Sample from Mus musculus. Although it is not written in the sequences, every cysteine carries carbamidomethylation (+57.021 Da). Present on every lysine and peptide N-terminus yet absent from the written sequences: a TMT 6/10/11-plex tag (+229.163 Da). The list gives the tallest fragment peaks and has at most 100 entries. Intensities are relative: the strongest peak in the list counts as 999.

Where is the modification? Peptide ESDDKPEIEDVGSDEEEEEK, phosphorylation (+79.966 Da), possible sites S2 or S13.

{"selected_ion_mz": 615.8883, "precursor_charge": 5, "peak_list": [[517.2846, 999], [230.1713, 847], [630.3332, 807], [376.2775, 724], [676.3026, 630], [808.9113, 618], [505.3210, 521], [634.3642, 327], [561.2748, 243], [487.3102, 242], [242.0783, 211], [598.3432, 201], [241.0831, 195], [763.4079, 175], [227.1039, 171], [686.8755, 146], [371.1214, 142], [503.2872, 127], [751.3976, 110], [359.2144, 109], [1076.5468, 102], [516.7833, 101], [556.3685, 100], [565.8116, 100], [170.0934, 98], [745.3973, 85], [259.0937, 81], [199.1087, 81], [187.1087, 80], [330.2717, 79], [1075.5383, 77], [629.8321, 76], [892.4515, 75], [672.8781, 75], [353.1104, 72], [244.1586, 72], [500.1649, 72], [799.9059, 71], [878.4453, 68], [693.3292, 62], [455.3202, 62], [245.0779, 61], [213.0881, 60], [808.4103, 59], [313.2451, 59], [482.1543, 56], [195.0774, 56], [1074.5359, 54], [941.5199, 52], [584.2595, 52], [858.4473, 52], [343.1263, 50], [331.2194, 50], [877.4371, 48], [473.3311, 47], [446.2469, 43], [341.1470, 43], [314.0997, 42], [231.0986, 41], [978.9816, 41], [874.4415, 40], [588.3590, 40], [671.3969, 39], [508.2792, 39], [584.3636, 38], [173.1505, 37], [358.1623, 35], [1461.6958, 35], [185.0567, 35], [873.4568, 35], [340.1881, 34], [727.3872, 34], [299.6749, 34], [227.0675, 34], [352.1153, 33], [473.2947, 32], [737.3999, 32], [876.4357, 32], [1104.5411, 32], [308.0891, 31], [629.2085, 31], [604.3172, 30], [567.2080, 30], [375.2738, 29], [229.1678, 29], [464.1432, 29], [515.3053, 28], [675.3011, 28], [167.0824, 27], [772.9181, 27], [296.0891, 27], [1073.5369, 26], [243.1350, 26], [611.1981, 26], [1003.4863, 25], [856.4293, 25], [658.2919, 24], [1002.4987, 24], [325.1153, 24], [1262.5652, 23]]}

Supporting ion data: b5^2 at 517.2846, b7^2 at 630.3332 and b4 at 676.3026. Fit: S13, not S2. Site = S13; peptide = ESDDKPEIEDVGS[+79.9663]DEEEEEK.

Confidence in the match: 0.99
Peak labels: 376.2775 -> y1 | 505.3210 -> y2 | 634.3642 -> y3 | 763.4079 -> y4 | 892.4515 -> y5 | 359.2144 -> b1 | 446.2469 -> b2 | 561.2748 -> b3 | 676.3026 -> b4 | 517.2846 -> b5^2 | 565.8116 -> b6^2 | 630.3332 -> b7^2 | 686.8755 -> b8^2 | 751.3976 -> b9^2 | 808.9113 -> b10^2 | 858.4473 -> b11^2 | 487.3102 -> y2-H2O | 244.1586 -> y2-H2O^2 | 745.3973 -> y4-H2O | 874.4415 -> y5-H2O | 1003.4863 -> y6-H2O | 1262.5652 -> y9-H3PO4 | 658.2919 -> b4-H2O | 508.2792 -> b5-H2O^2 | 799.9059 -> b10-H2O^2 | 878.4453 -> b12-NH3^2 | 978.9816 -> b14-H3PO4^2 | 331.2194 -> a1 | 199.1087 -> internal-PE-CO | 227.0675 -> internal-ED-H2O | 227.1039 -> internal-PE | 231.0986 -> internal-EE-CO | 241.0831 -> internal-EE-H2O | 243.1350 -> internal-EI | 245.0779 -> internal-ED | 259.0937 -> internal-EE | 340.1881 -> internal-PEI | 358.1623 -> internal-IED | 455.3202 -> internal-KP | 473.2947 -> internal-DK | 584.2595 -> internal-PEIED | 584.3636 -> internal-KPE | 230.1713 -> tag ion